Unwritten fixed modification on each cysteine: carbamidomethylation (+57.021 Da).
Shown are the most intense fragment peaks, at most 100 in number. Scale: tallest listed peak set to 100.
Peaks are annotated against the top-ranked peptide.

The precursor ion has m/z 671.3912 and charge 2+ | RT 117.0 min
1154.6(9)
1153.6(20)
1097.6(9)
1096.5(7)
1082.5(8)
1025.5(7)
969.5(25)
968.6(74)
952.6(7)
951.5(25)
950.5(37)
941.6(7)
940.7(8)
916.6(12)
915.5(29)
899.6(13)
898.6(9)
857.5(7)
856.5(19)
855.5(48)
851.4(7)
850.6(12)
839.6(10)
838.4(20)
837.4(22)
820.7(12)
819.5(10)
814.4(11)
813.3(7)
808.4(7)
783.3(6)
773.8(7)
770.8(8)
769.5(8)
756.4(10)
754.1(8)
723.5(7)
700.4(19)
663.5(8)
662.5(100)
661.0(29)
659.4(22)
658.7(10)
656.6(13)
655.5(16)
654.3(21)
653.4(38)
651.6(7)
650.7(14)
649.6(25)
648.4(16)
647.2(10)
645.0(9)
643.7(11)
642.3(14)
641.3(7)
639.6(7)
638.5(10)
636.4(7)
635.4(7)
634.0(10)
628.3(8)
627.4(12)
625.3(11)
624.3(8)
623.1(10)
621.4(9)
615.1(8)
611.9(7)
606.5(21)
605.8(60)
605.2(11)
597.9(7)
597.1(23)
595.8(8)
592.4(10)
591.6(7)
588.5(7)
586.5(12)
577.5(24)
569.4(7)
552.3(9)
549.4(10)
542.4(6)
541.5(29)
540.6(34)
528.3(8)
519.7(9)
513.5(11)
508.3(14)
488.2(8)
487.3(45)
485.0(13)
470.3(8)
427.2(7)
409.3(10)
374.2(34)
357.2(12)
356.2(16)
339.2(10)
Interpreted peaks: y4-18 (356.2) | y4 (374.2) | b4-18 (409.3) | b4 (427.2) | y5 (487.3) | y5 M+1 (488.2) | b5 (528.3) | y6 (586.5) | b6 (642.3) | prec-18^2 (662.5) | y7 (700.4) | b7 (756.4) | y8 (814.4) | b8-18 (837.4) | b8 (855.5) | b8 M+1 (856.5) | y9 (915.5) | y9 M+1 (916.6) | b9-18 (950.5) | b9 (968.6) | b9 M+1 (969.5) | b10 (1025.5) | y11-18 (1097.6) | b11 (1153.6) | b11 M+1 (1154.6)
Top hit: IISITNNVIGQGL (confident)
Chemical formula: C59H104N16O19 | Error: +1.1 ppm | Cleavages seen: 8 of 12 | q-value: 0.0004 | Source protein: Aminopeptidase N (ANPEP, P15144) | Taxon: Homo sapiens | Observed mass: 1340.768 Da

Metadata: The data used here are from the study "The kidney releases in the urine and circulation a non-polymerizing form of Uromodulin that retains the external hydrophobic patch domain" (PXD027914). Origin (species): Homo sapiens. Sample conditions: method: Orbitrap Fusion Lumos, chymotrypsin digest, CID. Enzyme used for proteolysis: chymotrypsin. Spectra were acquired by CID fragmentation. The fragment scans are low resolution (about ±0.5 m/z).